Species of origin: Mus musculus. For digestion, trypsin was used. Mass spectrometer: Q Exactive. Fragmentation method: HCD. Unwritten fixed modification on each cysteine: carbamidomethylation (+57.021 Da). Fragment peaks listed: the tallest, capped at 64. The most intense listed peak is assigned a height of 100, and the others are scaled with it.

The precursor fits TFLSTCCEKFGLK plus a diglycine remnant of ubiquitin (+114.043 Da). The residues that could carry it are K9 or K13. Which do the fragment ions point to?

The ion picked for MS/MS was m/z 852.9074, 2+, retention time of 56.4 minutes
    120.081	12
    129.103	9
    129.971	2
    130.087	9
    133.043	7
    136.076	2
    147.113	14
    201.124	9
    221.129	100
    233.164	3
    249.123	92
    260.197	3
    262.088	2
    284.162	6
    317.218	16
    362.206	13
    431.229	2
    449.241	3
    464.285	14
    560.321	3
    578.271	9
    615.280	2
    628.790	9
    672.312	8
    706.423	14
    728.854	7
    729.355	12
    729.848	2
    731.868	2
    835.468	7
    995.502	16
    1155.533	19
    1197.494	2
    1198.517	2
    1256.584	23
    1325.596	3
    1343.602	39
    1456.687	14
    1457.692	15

The modification is assigned to K9: TFLSTCCEK[+114.0429]FGLK. Evidence: y1 at 147.113, y3 at 317.218 and y4 at 464.285. Fits K9. Does not fit K13.

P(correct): 99%
Fragment ions:
- 120.081: imm F
- 129.103: y1-H2O
- 130.087: y1-NH3
- 133.043: imm C(cam)
- 147.113: y1
- 201.124: internal LS
- 221.129: a2
- 249.123: b2
- 260.197: y2
- 262.088: internal TC
- 317.218: y3
- 362.206: b3
- 431.229: b4-H2O
- 449.241: b4
- 464.285: y4
- 560.321: internal K[+114.0429]FGL
- 578.271: y8++
- 628.790: y9++
- 672.312: y10++
- 706.423: y5
- 728.854: y11++
- 729.355: y11++ 13C
- 835.468: y6
- 995.502: y7
- 1155.533: y8
- 1256.584: y9
- 1325.596: y10-H2O
- 1343.602: y10
- 1456.687: y11
- 1457.692: y11 13C